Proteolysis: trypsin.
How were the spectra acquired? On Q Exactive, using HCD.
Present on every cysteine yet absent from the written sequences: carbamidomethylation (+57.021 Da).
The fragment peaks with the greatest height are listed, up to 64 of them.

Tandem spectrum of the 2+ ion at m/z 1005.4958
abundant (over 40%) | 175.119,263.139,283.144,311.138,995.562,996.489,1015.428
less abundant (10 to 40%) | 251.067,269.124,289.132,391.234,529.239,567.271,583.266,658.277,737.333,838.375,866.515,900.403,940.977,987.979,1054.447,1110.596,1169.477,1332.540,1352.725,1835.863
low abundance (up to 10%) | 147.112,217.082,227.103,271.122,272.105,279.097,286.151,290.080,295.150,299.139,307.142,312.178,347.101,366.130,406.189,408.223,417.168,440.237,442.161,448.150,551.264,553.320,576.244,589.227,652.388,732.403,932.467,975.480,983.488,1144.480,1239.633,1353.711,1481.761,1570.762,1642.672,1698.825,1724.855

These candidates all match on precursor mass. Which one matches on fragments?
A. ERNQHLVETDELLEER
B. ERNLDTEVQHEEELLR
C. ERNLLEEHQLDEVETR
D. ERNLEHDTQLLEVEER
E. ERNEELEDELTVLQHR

The peptide is ERNEELEDELTVLQHR (E). Matching the b and y ions to the spectrum gives 6 for A, 5 for B, 5 for C, 5 for D and 22 for E.

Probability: 99%
Labelled peaks: 175.119 y1, 269.124 b2-NH3, 286.151 b2, 295.150 y2-NH3, 312.178 y2, 440.237 y3, 529.239 b4, 553.320 y4, 652.388 y5, 658.277 b5, 866.515 y7, 900.403 b7, 932.467 y15-NH3^2, 940.977 y15^2, 995.562 y8, 996.489 prec-H2O^2, 1015.428 b8, 1110.596 y9, 1144.480 b9, 1239.633 y10, 1352.725 y11, 1481.761 y12, 1570.762 b13, 1698.825 b14, 1724.855 y14, 1835.863 b15